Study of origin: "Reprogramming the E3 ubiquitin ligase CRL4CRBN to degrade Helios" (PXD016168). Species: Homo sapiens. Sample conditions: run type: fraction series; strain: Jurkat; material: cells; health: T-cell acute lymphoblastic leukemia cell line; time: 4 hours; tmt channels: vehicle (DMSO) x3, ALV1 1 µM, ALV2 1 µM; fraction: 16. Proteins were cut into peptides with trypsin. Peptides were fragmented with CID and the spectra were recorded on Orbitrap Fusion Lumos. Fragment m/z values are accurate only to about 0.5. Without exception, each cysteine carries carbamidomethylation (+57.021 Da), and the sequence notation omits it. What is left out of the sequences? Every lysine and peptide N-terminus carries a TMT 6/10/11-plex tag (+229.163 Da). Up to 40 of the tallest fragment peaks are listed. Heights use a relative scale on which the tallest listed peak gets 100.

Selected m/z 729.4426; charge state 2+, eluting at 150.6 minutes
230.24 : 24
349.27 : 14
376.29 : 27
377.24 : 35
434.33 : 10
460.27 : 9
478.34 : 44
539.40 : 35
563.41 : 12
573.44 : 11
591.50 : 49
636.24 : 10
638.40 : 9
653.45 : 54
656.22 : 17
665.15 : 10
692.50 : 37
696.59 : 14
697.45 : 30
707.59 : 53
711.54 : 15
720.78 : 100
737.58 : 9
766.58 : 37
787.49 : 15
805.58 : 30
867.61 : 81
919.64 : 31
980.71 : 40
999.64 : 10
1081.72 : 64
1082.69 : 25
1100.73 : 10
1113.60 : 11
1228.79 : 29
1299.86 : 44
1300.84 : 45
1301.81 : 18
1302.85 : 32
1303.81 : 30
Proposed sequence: FTITLNYK [secure, 99%]
Modifications: only the fixed ones
Mass error: +0.8 ppm
Explained intensity: 64%
Source protein: F-box only protein 7 (FBXO7, Q9Y3I1)
Location: 46-53
Protein's organism: Homo sapiens
Observed mass: 1456.871 Da
Residues the ladder does not order: none
Ions assigned:
230.24 : 24 [none]
349.27 : 14 [a(1)]
376.29 : 27 [y(1)]
377.24 : 35 [b(1)]
434.33 : 10 [y(5)^2+]
460.27 : 9 [b(2)-18]
478.34 : 44 [b(2)]
539.40 : 35 [y(2)]
563.41 : 12 [a(3)]
573.44 : 11 [b(3)-18]
591.50 : 49 [b(3)]
636.24 : 10 [none]
638.40 : 9 [none]
653.45 : 54 [y(3)]
656.22 : 17 [none]
665.15 : 10 [none]
692.50 : 37 [b(4)]
696.59 : 14 [none]
697.45 : 30 [none]
707.59 : 53 [none]
711.54 : 15 [none]
720.78 : 100 [parent-18^2+]
737.58 : 9 [none]
766.58 : 37 [y(4)]
787.49 : 15 [b(5)-18]
805.58 : 30 [b(5)]
867.61 : 81 [y(5)]
919.64 : 31 [b(6)]
980.71 : 40 [y(6)]
999.64 : 10 [none]
1081.72 : 64 [y(7)]
1082.69 : 25 [b(7)]
1100.73 : 10 [none]
1113.60 : 11 [none]
1228.79 : 29 [none]
1299.86 : 44 [none]
1300.84 : 45 [none]
1301.81 : 18 [none]
1302.85 : 32 [none]
1303.81 : 30 [none]